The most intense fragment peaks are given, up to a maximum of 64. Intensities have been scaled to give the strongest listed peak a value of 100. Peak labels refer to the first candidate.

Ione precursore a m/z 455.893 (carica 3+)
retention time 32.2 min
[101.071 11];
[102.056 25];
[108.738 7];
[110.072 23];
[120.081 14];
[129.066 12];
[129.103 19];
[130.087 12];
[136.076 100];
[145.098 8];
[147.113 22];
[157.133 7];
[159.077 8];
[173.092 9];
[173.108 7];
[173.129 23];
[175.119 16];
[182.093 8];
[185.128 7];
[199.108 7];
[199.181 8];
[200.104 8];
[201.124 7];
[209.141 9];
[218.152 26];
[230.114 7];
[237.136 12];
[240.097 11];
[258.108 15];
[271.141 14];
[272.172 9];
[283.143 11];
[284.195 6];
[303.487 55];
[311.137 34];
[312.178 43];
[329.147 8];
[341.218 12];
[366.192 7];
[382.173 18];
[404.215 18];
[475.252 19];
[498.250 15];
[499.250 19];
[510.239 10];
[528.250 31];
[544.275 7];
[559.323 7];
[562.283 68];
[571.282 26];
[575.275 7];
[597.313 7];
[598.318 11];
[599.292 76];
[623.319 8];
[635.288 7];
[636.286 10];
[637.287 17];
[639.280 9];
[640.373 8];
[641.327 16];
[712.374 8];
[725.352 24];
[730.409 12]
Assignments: y1 +K (147.113), y2 +A (218.152), y4 +GE (404.215), y5 +A (475.252), y6 +S (562.283), y7 +Y (725.352), b2 +EQ (258.108), b3 +A (329.147), b5 +AQ (528.250), b6 +L (641.327), y1-H2O (129.103), y1-NH3 (130.087), y2-NH3 (201.124), y6-H2O (544.275), b2-H2O (240.097), b3-H2O (311.137), b4-H2O (382.173), b5-H2O (510.239), b6-H2O (623.319), a1 (102.056), a2 (230.114), int. AG (129.066), int. SA (159.077), int. QA (200.104), int. QAA (271.141), imm. Q (101.071), imm. Y (136.076)
Best match: EQAAQLYSAGEAK
Match probability: 99%
Other possibilities: n/a
Formula: C58H92N16O22 | Calculated monoisotopic mass: 1364.6572 Da | Share of listed intensity explained: 51% | Backbone bonds with an ion: 9 of 12 | Order not shown by the fragments: E1-Q2, A4-Q5, G10-E11

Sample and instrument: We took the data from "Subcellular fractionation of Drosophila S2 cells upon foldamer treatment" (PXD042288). Species of origin: Drosophila melanogaster. Recorded for this sample: material: cultured cells; medium: Schneider's Drosophila medium; time: 48 h. Peptides were generated by digestion with trypsin. Tandem mass spectra were obtained on Q Exactive HF by means of HCD fragmentation.